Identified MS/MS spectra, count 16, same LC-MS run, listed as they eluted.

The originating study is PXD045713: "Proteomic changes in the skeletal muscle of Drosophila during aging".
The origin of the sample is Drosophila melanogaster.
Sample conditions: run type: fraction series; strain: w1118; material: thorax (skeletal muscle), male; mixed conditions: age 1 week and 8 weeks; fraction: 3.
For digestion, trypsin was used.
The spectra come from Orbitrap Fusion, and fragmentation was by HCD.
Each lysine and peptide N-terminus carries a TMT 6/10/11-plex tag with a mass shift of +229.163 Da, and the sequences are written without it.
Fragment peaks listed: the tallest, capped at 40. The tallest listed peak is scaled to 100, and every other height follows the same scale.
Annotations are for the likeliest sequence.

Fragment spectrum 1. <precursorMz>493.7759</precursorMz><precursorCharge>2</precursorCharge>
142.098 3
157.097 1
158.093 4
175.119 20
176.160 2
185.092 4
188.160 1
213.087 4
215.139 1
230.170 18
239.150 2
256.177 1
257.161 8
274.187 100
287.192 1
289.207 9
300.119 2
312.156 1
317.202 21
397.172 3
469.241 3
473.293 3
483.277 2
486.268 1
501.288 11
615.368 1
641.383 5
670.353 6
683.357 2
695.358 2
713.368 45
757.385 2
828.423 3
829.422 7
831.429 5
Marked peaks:
m/z 175.119: y(1)+
m/z 274.187: y(2)+
m/z 486.268: y(4)+
m/z 670.353: y(6)+
m/z 317.202: b(1)+
m/z 501.288: b(3)+
m/z 713.368: b(5)+
m/z 158.093: y(1)-NH3+
m/z 256.177: y(2)-H2O+
m/z 257.161: y(2)-NH3+
m/z 469.241: y(4)-NH3+
m/z 483.277: b(3)-H2O+
m/z 695.358: b(5)-H2O+
m/z 289.207: a(1)+
m/z 473.293: a(3)+
m/z 157.097: internal-PS-CO
m/z 185.092: internal-PS
m/z 213.087: internal-PD
m/z 300.119: internal-SPD
m/z 312.156: internal-PDV
m/z 397.172: internal-PSPD
m/z 230.170: cleaved tag
Rank 1: SPSPDVR
Conf.: 95%
Mods: only the fixed ones
Calculated mass: 985.5395 Da
Backbone bonds with an ion: 4 of 6
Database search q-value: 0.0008
Observed mass: 985.537 Da

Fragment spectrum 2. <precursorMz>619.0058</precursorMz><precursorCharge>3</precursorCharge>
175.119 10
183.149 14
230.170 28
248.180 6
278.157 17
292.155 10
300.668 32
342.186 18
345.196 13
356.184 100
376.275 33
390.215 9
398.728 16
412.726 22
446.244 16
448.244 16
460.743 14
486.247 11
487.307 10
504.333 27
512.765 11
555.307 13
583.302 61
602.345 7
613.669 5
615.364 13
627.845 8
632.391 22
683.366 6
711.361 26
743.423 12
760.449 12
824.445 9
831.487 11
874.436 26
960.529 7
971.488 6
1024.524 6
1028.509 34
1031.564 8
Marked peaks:
m/z 376.275: y(1)+
m/z 504.333: y(2)+
m/z 632.391: y(3)+
m/z 760.449: y(4)+
m/z 831.487: y(5)+
m/z 960.529: y(6)+
m/z 1031.564: y(7)+
m/z 345.196: b(1)+
m/z 446.244: b(2)+
m/z 583.302: b(3)+
m/z 292.155: b(3)++
m/z 711.361: b(4)+
m/z 356.184: b(4)++
m/z 824.445: b(5)+
m/z 412.726: b(5)++
m/z 448.244: b(6)++
m/z 1024.524: b(7)+
m/z 512.765: b(7)++
m/z 487.307: y(2)-NH3+
m/z 615.364: y(3)-NH3+
m/z 743.423: y(4)-NH3+
m/z 555.307: a(3)+
m/z 683.366: a(4)+
m/z 230.170: cleaved tag
Rank 1: DTHQIAEAQQQK
Conf.: 99%
Mods: only the fixed ones
Calculated mass: 1854.0001 Da
Backbone bonds with an ion: 11 of 11
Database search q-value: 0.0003
Observed mass: 1853.996 Da

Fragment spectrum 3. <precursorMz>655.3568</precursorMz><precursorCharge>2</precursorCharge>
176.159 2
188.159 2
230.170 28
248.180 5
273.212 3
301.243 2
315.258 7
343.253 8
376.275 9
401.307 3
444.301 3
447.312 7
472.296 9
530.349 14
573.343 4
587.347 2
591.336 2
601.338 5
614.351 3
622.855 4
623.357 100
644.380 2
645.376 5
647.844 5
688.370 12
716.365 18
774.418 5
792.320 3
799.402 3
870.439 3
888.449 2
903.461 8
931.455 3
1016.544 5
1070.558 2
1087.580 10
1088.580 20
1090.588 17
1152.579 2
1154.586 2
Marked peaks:
m/z 376.275: y(1)+
m/z 447.312: y(2)+
m/z 343.253: b(1)+
m/z 472.296: b(2)+
m/z 601.338: b(3)+
m/z 716.365: b(4)+
m/z 530.349: y(3)-CH4SO+
m/z 645.376: y(4)-CH4SO+
m/z 774.418: y(5)-CH4SO+
m/z 903.461: y(6)-CH4SO+
m/z 799.402: b(5)-CH4SO+
m/z 870.439: b(6)-CH4SO+
m/z 315.258: a(1)+
m/z 444.301: a(2)+
m/z 573.343: a(3)+
m/z 688.370: a(4)+
m/z 623.357: precursor-CH4SO++
m/z 230.170: cleaved tag
Rank 1: LEEDM[Oxidation]AK
Conf.: 99%
Mods: oxidation on M5
Calculated mass: 1308.7001 Da
Backbone bonds with an ion: 6 of 6
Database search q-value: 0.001
Observed mass: 1308.699 Da

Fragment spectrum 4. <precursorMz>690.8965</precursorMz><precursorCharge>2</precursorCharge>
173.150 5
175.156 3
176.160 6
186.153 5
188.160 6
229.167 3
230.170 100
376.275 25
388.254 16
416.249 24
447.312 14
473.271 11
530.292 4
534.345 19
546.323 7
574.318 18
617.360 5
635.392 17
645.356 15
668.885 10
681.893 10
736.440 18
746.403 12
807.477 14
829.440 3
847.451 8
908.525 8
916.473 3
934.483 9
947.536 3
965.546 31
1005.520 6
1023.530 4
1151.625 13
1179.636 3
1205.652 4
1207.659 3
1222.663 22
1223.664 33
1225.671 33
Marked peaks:
m/z 376.275: y(1)+
m/z 447.312: y(2)+
m/z 534.345: y(3)+
m/z 635.392: y(4)+
m/z 736.440: y(5)+
m/z 807.477: y(6)+
m/z 908.525: y(7)+
m/z 965.546: y(8)+
m/z 416.249: b(1)+
m/z 473.271: b(2)+
m/z 574.318: b(3)+
m/z 645.356: b(4)+
m/z 746.403: b(5)+
m/z 847.451: b(6)+
m/z 934.483: b(7)+
m/z 1005.520: b(8)+
m/z 947.536: y(8)-H2O+
m/z 829.440: b(6)-H2O+
m/z 916.473: b(7)-H2O+
m/z 388.254: a(1)+
m/z 546.323: a(3)+
m/z 617.360: a(4)+
m/z 681.893: precursor-H2O++
m/z 230.170: cleaved tag
Rank 1: WGTATTSAK
Conf.: 99%
Mods: only the fixed ones
Calculated mass: 1379.7815 Da
Backbone bonds with an ion: 8 of 8
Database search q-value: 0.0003
Observed mass: 1379.778 Da

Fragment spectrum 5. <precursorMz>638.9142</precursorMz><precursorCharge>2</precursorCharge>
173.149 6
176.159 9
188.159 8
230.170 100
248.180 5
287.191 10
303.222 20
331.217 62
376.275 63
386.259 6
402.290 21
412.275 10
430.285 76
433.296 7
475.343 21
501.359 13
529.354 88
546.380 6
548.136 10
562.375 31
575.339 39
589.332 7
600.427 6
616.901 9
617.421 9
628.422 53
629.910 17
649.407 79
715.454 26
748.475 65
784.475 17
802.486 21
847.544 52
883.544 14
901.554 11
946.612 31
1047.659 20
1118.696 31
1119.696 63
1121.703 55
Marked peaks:
m/z 376.275: y(1)+
m/z 475.343: y(2)+
m/z 562.375: y(3)+
m/z 649.407: y(4)+
m/z 748.475: y(5)+
m/z 847.544: y(6)+
m/z 946.612: y(7)+
m/z 331.217: b(1)+
m/z 430.285: b(2)+
m/z 529.354: b(3)+
m/z 628.422: b(4)+
m/z 715.454: b(5)+
m/z 802.486: b(6)+
m/z 901.554: b(7)+
m/z 412.275: b(2)-H2O+
m/z 784.475: b(6)-H2O+
m/z 883.544: b(7)-H2O+
m/z 303.222: a(1)+
m/z 402.290: a(2)+
m/z 501.359: a(3)+
m/z 600.427: a(4)+
m/z 629.910: precursor-H2O++
m/z 230.170: cleaved tag
Rank 1: TVVVSSVK
Conf.: 99%
Mods: only the fixed ones
Calculated mass: 1275.8168 Da
Backbone bonds with an ion: 7 of 7
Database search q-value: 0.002
Observed mass: 1275.814 Da

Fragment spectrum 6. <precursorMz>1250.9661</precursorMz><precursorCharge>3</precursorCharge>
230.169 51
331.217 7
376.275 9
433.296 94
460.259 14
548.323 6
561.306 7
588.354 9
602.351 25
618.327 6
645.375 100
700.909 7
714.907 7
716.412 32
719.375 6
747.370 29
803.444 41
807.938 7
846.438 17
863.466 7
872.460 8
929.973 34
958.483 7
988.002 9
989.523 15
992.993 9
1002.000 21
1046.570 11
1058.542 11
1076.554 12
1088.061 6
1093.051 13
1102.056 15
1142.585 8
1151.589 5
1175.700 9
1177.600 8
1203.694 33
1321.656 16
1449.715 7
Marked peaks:
m/z 376.275: y(1)+
m/z 433.296: y(2)+
m/z 548.323: y(3)+
m/z 645.375: y(4)+
m/z 716.412: y(5)+
m/z 803.444: y(6)+
m/z 989.523: y(7)+
m/z 1076.554: y(8)+
m/z 1177.600: y(9)+
m/z 1321.656: y(11)+
m/z 1449.715: y(12)+
m/z 331.217: b(1)+
m/z 460.259: b(2)+
m/z 561.306: b(3)+
m/z 618.327: b(4)+
m/z 747.370: b(5)+
m/z 846.438: b(6)+
m/z 1203.694: b(7)+
m/z 602.351: b(7)++
m/z 714.907: b(10)++
m/z 807.938: b(12)++
m/z 872.460: b(13)++
m/z 929.973: b(14)++
m/z 958.483: b(15)++
m/z 1002.000: b(16)++
m/z 1058.542: b(17)++
m/z 1102.056: b(18)++
m/z 1151.589: b(19)++
m/z 992.993: b(16)-H2O++
m/z 1093.051: b(18)-H2O++
m/z 1142.585: b(19)-H2O++
m/z 719.375: a(5)+
m/z 1175.700: a(7)+
m/z 230.169: cleaved tag
Rank 1: TETGEVKPGAGEEDGSLSVQGSTSWSAPDGK
Conf.: 99%
Mods: only the fixed ones
Calculated mass: 3749.8840 Da
Backbone bonds with an ion: 26 of 30
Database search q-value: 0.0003
Observed mass: 3749.876 Da

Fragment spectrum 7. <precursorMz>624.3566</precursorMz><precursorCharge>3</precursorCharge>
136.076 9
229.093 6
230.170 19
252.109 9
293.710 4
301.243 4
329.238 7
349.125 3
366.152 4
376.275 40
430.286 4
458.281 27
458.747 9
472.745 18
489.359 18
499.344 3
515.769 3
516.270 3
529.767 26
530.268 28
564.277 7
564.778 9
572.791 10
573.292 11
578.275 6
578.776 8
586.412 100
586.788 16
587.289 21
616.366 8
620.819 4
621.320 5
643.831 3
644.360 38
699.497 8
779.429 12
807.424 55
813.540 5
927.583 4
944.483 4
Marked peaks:
m/z 376.275: y(1)+
m/z 489.359: y(2)+
m/z 586.412: y(3)+
m/z 293.710: y(3)++
m/z 699.497: y(4)+
m/z 813.540: y(5)+
m/z 927.583: y(6)+
m/z 329.238: b(1)+
m/z 458.281: b(2)+
m/z 644.360: b(3)+
m/z 807.424: b(4)+
m/z 944.483: b(5)+
m/z 472.745: b(5)++
m/z 529.767: b(6)++
m/z 586.788: b(7)++
m/z 578.275: b(7)-NH3++
m/z 301.243: a(1)+
m/z 430.286: a(2)+
m/z 616.366: a(3)+
m/z 779.429: a(4)+
m/z 229.093: internal-NN
m/z 252.109: internal-HN
m/z 366.152: internal-HNN
m/z 136.076: imm. Y
m/z 230.170: cleaved tag
m/z 530.268: b(6)++ isotope
m/z 578.776: b(7)-NH3++ isotope
m/z 587.289: b(7)++ isotope
Rank 1: VEWYHNNLPLK
Conf.: 99%
Mods: only the fixed ones
Calculated mass: 1870.0507 Da
Backbone bonds with an ion: 10 of 10
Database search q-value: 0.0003
Observed mass: 1870.048 Da

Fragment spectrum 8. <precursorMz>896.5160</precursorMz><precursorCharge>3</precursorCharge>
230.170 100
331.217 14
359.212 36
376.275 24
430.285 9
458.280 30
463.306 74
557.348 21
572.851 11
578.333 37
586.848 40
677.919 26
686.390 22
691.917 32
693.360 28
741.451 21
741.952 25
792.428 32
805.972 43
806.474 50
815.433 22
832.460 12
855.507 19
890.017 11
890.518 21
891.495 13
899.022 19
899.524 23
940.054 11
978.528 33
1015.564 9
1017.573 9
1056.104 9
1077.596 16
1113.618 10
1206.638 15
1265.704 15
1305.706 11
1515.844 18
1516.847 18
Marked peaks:
m/z 376.275: y(1)+
m/z 463.306: y(2)+
m/z 578.333: y(3)+
m/z 693.360: y(4)+
m/z 792.428: y(5)+
m/z 891.495: y(6)+
m/z 978.528: y(7)+
m/z 1077.596: y(8)+
m/z 1206.638: y(9)+
m/z 1305.706: y(10)+
m/z 1515.844: y(12)+
m/z 359.212: b(1)+
m/z 458.280: b(2)+
m/z 557.348: b(3)+
m/z 686.390: b(4)+
m/z 815.433: b(5)+
m/z 586.848: b(6)++
m/z 691.917: b(8)++
m/z 741.451: b(9)++
m/z 805.972: b(10)++
m/z 855.507: b(11)++
m/z 899.022: b(12)++
m/z 890.017: b(12)-H2O++
m/z 331.217: a(1)+
m/z 430.285: a(2)+
m/z 890.518: precursor-H2O+++
m/z 230.170: cleaved tag
m/z 741.952: b(9)++ isotope
m/z 806.474: b(10)++ isotope
m/z 899.524: b(12)++ isotope
m/z 1516.847: y(12)+ isotope
Rank 1: EVVEEKPIVEVSVVDDSK
Conf.: 99%
Mods: only the fixed ones
Calculated mass: 2686.5249 Da
Backbone bonds with an ion: 16 of 17
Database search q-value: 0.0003
Observed mass: 2686.526 Da

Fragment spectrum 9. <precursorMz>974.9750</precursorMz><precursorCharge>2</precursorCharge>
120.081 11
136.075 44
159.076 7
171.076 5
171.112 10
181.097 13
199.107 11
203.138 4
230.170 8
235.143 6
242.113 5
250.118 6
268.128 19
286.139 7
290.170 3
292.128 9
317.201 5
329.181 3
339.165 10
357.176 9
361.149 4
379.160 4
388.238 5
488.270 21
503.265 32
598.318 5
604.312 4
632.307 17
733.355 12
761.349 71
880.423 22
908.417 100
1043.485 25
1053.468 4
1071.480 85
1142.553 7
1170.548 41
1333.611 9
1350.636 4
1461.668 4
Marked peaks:
m/z 203.138: y(2)+
m/z 290.170: y(3)+
m/z 488.270: y(5)+
m/z 317.201: b(1)+
m/z 388.238: b(2)+
m/z 503.265: b(3)+
m/z 632.307: b(4)+
m/z 761.349: b(5)+
m/z 908.417: b(6)+
m/z 1071.480: b(7)+
m/z 1170.548: b(8)+
m/z 1333.611: b(9)+
m/z 1461.668: b(10)+
m/z 598.318: y(6)-H2O+
m/z 1053.468: b(7)-H2O+
m/z 604.312: a(4)+
m/z 733.355: a(5)+
m/z 880.423: a(6)+
m/z 1043.485: a(7)+
m/z 1142.553: a(8)+
m/z 159.076: internal-SA
m/z 171.112: internal-PT-CO
m/z 181.097: internal-PT-H2O
m/z 199.107: internal-PT
m/z 268.128: internal-PTS-H2O
m/z 286.139: internal-PTS
m/z 292.128: internal-YQ
m/z 357.176: internal-PTSA
m/z 120.081: imm. F
m/z 136.075: imm. Y
m/z 230.170: cleaved tag
Rank 1: SADEEFYVYQPTSAL
Conf.: 99%
Mods: only the fixed ones
Calculated mass: 1947.9305 Da
Backbone bonds with an ion: 12 of 14
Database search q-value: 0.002
Observed mass: 1947.935 Da

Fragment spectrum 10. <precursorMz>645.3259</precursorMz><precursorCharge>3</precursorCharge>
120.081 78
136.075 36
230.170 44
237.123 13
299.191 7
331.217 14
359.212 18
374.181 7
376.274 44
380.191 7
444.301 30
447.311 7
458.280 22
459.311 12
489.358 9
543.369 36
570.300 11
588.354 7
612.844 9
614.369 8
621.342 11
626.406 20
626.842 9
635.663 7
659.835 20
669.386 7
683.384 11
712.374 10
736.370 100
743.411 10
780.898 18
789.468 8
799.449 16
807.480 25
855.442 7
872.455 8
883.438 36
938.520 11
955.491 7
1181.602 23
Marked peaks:
m/z 237.123: y(2)+
m/z 374.181: y(3)+
m/z 331.217: b(1)+
m/z 444.301: b(2)+
m/z 543.369: b(3)+
m/z 807.480: b(5)+
m/z 938.520: b(6)+
m/z 1181.602: b(8)+
m/z 659.835: b(9)++
m/z 780.898: b(11)++
m/z 626.406: b(4)-H2O+
m/z 789.468: b(5)-H2O+
m/z 380.191: internal-HLE
m/z 120.081: imm. F
m/z 136.075: imm. Y
m/z 230.170: cleaved tag
Rank 1: TLVTYMQDHLEHFA
Conf.: 99%
Mods: only the fixed ones
Calculated mass: 1932.9607 Da
Backbone bonds with an ion: 9 of 13
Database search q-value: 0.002
Observed mass: 1932.956 Da

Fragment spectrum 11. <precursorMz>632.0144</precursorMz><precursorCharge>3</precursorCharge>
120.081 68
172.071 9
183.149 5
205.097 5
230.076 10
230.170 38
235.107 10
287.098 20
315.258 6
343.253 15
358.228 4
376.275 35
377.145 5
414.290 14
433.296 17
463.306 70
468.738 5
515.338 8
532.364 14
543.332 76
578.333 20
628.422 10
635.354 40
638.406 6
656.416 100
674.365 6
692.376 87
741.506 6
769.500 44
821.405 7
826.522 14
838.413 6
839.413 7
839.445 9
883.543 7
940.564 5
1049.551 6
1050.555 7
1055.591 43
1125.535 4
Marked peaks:
m/z 376.275: y(1)+
m/z 463.306: y(2)+
m/z 578.333: y(3)+
m/z 635.354: y(4)+
m/z 692.376: y(5)+
m/z 839.445: y(6)+
m/z 1125.535: y(10)+
m/z 343.253: b(1)+
m/z 414.290: b(2)+
m/z 543.332: b(3)+
m/z 656.416: b(4)+
m/z 769.500: b(5)+
m/z 826.522: b(6)+
m/z 883.543: b(7)+
m/z 940.564: b(8)+
m/z 1055.591: b(9)+
m/z 674.365: y(5)-H2O+
m/z 468.738: y(7)-H2O++
m/z 638.406: b(4)-H2O+
m/z 315.258: a(1)+
m/z 515.338: a(3)+
m/z 628.422: a(4)+
m/z 741.506: a(5)+
m/z 172.071: internal-GGG
m/z 205.097: internal-FG
m/z 230.076: internal-GGD
m/z 287.098: internal-GGGD
m/z 377.145: internal-GGDF
m/z 120.081: imm. F
m/z 230.170: cleaved tag
Rank 1: LAELLGGGDFGGDSK
Conf.: 99%
Mods: only the fixed ones
Calculated mass: 1893.0249 Da
Backbone bonds with an ion: 14 of 14
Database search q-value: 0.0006
Observed mass: 1893.021 Da

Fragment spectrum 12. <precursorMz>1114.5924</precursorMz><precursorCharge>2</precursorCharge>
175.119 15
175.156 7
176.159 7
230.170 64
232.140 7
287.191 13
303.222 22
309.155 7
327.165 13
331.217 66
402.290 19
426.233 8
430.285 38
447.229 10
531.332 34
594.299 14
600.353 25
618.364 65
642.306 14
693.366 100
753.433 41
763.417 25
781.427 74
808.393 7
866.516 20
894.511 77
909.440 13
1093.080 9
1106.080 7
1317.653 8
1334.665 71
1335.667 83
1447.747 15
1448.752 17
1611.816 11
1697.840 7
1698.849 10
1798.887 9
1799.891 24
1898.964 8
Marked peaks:
m/z 175.119: y(1)+
m/z 232.140: y(2)+
m/z 447.229: y(4)+
m/z 594.299: y(5)+
m/z 693.366: y(6)+
m/z 808.393: y(7)+
m/z 909.440: y(8)+
m/z 1334.665: y(12)+
m/z 1447.747: y(13)+
m/z 1697.840: y(15)+
m/z 1798.887: y(16)+
m/z 331.217: b(1)+
m/z 430.285: b(2)+
m/z 531.332: b(3)+
m/z 618.364: b(4)+
m/z 781.427: b(5)+
m/z 894.511: b(6)+
m/z 600.353: b(4)-H2O+
m/z 763.417: b(5)-H2O+
m/z 303.222: a(1)+
m/z 402.290: a(2)+
m/z 753.433: a(5)+
m/z 866.516: a(6)+
m/z 1106.080: precursor-NH3++
m/z 309.155: internal-PTQ-H2O
m/z 327.165: internal-PTQ
m/z 426.233: internal-PTQV
m/z 642.306: internal-PTQVTD
m/z 230.170: cleaved tag
m/z 1335.667: y(12)+ isotope
m/z 1448.752: y(13)+ isotope
m/z 1698.849: y(15)+ isotope
Rank 1: TVTSYLPTQVTDVFSQGR
Conf.: 99%
Mods: only the fixed ones
Calculated mass: 2227.1688 Da
Backbone bonds with an ion: 13 of 17
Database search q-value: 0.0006
Observed mass: 2227.170 Da

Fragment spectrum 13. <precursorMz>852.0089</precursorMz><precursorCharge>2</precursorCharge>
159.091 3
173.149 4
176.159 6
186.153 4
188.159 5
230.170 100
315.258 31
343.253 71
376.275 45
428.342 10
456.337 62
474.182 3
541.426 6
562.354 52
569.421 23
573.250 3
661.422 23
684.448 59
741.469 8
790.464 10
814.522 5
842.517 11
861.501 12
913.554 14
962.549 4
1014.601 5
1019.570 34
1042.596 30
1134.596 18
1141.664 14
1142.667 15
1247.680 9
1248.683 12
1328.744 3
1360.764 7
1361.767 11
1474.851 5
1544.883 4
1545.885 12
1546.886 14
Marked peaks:
m/z 376.275: y(1)+
m/z 562.354: y(2)+
m/z 661.422: y(3)+
m/z 790.464: y(4)+
m/z 861.501: y(5)+
m/z 962.549: y(6)+
m/z 1019.570: y(7)+
m/z 1134.596: y(8)+
m/z 1247.680: y(9)+
m/z 1360.764: y(10)+
m/z 343.253: b(1)+
m/z 456.337: b(2)+
m/z 569.421: b(3)+
m/z 684.448: b(4)+
m/z 741.469: b(5)+
m/z 842.517: b(6)+
m/z 913.554: b(7)+
m/z 1042.596: b(8)+
m/z 1141.664: b(9)+
m/z 315.258: a(1)+
m/z 428.342: a(2)+
m/z 541.426: a(3)+
m/z 814.522: a(6)+
m/z 1014.601: a(8)+
m/z 159.091: imm. W
m/z 230.170: cleaved tag
m/z 1142.667: b(9)+ isotope
m/z 1248.683: y(9)+ isotope
Rank 1: LLIDGTAEVWK
Conf.: 99%
Mods: only the fixed ones
Calculated mass: 1702.0071 Da
Backbone bonds with an ion: 10 of 10
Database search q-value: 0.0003
Observed mass: 1702.003 Da

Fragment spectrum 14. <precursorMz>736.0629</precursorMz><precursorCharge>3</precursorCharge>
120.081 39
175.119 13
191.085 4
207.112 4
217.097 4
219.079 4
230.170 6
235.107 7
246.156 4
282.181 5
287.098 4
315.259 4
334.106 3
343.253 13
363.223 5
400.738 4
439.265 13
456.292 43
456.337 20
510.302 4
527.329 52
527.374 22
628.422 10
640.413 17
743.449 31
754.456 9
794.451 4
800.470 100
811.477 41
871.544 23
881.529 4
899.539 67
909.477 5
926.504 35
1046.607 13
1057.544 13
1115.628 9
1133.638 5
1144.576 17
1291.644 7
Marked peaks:
m/z 175.119: y(1)+
m/z 246.156: y(2)+
m/z 456.292: y(4)+
m/z 527.329: y(5)+
m/z 640.413: y(6)+
m/z 754.456: y(7)+
m/z 811.477: y(8)+
m/z 926.504: y(9)+
m/z 343.253: b(1)+
m/z 456.337: b(2)+
m/z 527.374: b(3)+
m/z 628.422: b(4)+
m/z 743.449: b(5)+
m/z 800.470: b(6)+
m/z 899.539: b(7)+
m/z 1046.607: b(8)+
m/z 1133.638: b(9)+
m/z 439.265: y(4)-NH3+
m/z 510.302: y(5)-NH3+
m/z 794.451: y(8)-NH3+
m/z 909.477: y(9)-NH3+
m/z 881.529: b(7)-H2O+
m/z 1115.628: b(9)-H2O+
m/z 315.259: a(1)+
m/z 871.544: a(7)+
m/z 207.112: internal-FS-CO
m/z 217.097: internal-FS-H2O
m/z 235.107: internal-FS
m/z 282.181: internal-IAP
m/z 287.098: internal-DGN
m/z 120.081: imm. F
m/z 230.170: cleaved tag
Rank 1: LIATDGVFSM[Oxidation]DGNIAPLAR
Conf.: 99%
Mods: oxidation on M10
Calculated mass: 2205.1666 Da
Backbone bonds with an ion: 17 of 18
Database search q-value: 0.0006
Observed mass: 2205.167 Da

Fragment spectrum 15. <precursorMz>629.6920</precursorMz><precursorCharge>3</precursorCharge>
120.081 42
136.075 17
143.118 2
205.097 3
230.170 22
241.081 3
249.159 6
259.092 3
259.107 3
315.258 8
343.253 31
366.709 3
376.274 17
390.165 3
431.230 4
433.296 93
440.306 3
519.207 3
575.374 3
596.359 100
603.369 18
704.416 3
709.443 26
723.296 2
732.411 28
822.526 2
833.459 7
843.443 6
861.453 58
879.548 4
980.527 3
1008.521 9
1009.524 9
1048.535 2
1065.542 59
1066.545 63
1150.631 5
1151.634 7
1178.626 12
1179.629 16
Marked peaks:
m/z 376.274: y(1)+
m/z 433.296: y(2)+
m/z 596.359: y(3)+
m/z 709.443: y(4)+
m/z 822.526: y(5)+
m/z 879.548: y(6)+
m/z 343.253: b(1)+
m/z 440.306: b(2)+
m/z 603.369: b(3)+
m/z 732.411: b(4)+
m/z 861.453: b(5)+
m/z 1008.521: b(6)+
m/z 1065.542: b(7)+
m/z 1178.626: b(8)+
m/z 843.443: b(5)-H2O+
m/z 315.258: a(1)+
m/z 575.374: a(3)+
m/z 704.416: a(4)+
m/z 833.459: a(5)+
m/z 980.527: a(6)+
m/z 1150.631: a(8)+
m/z 205.097: internal-FG
m/z 241.081: internal-EE-H2O
m/z 259.092: internal-EE
m/z 390.165: internal-PYE
m/z 519.207: internal-PYEE
m/z 723.296: internal-PYEEFG
m/z 120.081: imm. F
m/z 136.075: imm. Y
m/z 230.170: cleaved tag
m/z 1009.524: b(6)+ isotope
m/z 1066.545: b(7)+ isotope
m/z 1151.634: a(8)+ isotope
m/z 1179.629: b(8)+ isotope
Rank 1: LPYEEFGLLYGK
Conf.: 99%
Mods: only the fixed ones
Calculated mass: 1886.0595 Da
Backbone bonds with an ion: 11 of 11
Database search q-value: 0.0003
Observed mass: 1886.054 Da

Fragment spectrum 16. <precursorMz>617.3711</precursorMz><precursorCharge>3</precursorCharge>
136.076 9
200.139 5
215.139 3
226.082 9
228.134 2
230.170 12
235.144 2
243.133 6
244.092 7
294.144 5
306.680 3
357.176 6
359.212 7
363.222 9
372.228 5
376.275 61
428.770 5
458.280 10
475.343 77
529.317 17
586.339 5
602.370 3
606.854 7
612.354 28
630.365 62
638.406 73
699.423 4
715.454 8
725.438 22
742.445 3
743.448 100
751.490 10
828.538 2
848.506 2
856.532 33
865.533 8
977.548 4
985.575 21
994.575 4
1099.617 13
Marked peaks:
m/z 376.275: y(1)+
m/z 475.343: y(2)+
m/z 638.406: y(3)+
m/z 751.490: y(4)+
m/z 865.533: y(5)+
m/z 994.575: y(6)+
m/z 359.212: b(1)+
m/z 458.280: b(2)+
m/z 529.317: b(3)+
m/z 630.365: b(4)+
m/z 743.448: b(5)+
m/z 856.532: b(6)+
m/z 985.575: b(7)+
m/z 1099.617: b(8)+
m/z 848.506: y(5)-NH3+
m/z 977.548: y(6)-NH3+
m/z 612.354: b(4)-H2O+
m/z 725.438: b(5)-H2O+
m/z 602.370: a(4)+
m/z 715.454: a(5)+
m/z 828.538: a(6)+
m/z 200.139: internal-NL-CO
m/z 215.139: internal-TL
m/z 226.082: internal-EN-H2O
m/z 228.134: internal-NL
m/z 243.133: internal-IE
m/z 244.092: internal-EN
m/z 357.176: internal-IEN
m/z 136.076: imm. Y
m/z 230.170: cleaved tag
Rank 1: EVATLIENLYVK
Conf.: 99%
Mods: only the fixed ones
Calculated mass: 1849.0966 Da
Backbone bonds with an ion: 11 of 11
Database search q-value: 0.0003
Observed mass: 1849.091 Da